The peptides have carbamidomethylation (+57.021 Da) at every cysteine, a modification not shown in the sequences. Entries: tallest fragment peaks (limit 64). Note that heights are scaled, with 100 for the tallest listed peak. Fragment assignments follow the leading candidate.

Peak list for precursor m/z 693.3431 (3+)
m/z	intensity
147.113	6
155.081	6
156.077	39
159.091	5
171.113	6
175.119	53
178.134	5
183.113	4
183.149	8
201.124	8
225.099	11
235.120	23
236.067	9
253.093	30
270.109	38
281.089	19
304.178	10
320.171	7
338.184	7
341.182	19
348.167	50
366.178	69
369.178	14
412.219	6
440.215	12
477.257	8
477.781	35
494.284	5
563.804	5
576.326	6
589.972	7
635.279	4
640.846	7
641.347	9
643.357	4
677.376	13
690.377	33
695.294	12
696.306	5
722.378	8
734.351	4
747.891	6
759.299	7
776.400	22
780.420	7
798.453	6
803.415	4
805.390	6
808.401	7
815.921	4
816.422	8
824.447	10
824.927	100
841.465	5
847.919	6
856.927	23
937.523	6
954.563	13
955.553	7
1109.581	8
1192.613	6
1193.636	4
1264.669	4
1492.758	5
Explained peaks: 175.12 (y_1 +R) | 494.28 (y_3 +YR) | 841.47 (y_6 +FTV) | 954.56 (y_7 +L) | 477.78 (y_7 2+) | 563.80 (y_9 2+ +GD) | 722.38 (y_12 2+ +VAM[+15.9949]) | 808.40 (y_14 2+ +GD) | 856.93 (y_15 2+ +P) | 366.18 (b_3 +LDH) | 635.28 (b_6 +PGD) | 734.35 (b_7 +V) | 805.39 (b_8 +A) | 477.26 (y_3-NH3) | 576.33 (y_4-NH3) | 677.38 (y_5-NH3) | 824.45 (y_6-NH3) | 937.52 (y_7-NH3) | 1109.58 (y_9-NH3) | 690.38 (y_12-CH4SO 2+) | 776.40 (y_14-CH4SO 2+) | 824.93 (y_15-CH4SO 2+) | 847.92 (y_15-H2O 2+) | 348.17 (b_3-H2O) | 201.12 (a_2) | 338.18 (a_3) | 270.11 (int. PGD) | 369.18 (int. PGDV) | 440.22 (int. PGDVA)
Best candidate: LDHPGDVAM[+15.9949]GDLFTVYRR
Match probability: 99%
Molecular formula: C91H140N26O28S; Precursor mass error: +1.1 ppm; Share of listed intensity explained: 64%; Species: Nitrospira moscoviensis

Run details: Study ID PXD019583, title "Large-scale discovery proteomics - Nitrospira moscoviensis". The biological source of the sample is Nitrospira moscoviensis. Deep discovery proteomics of the nitrite-oxidizing bacterium Nitrospira moscoviensis grown on nitrite in a membrane bioreactor, to confirm expression of a genome-scale metabolic model. A soluble/whole-cell protein digest was split into 8 high pH reversed-phase fractions, and a membrane protein fraction was digested with five protease schemes; each was injected in duplicate. Sample details: strain: M-1; genome: NZ_CP011801.1; material: cells; medium: NOB mineral salts medium with nitrite; setting: membrane bioreactor, steady state; extract: membrane protein fraction (DDM solubilised). Cleaved with trypsin. The experiment used Q Exactive as its mass spectrometer.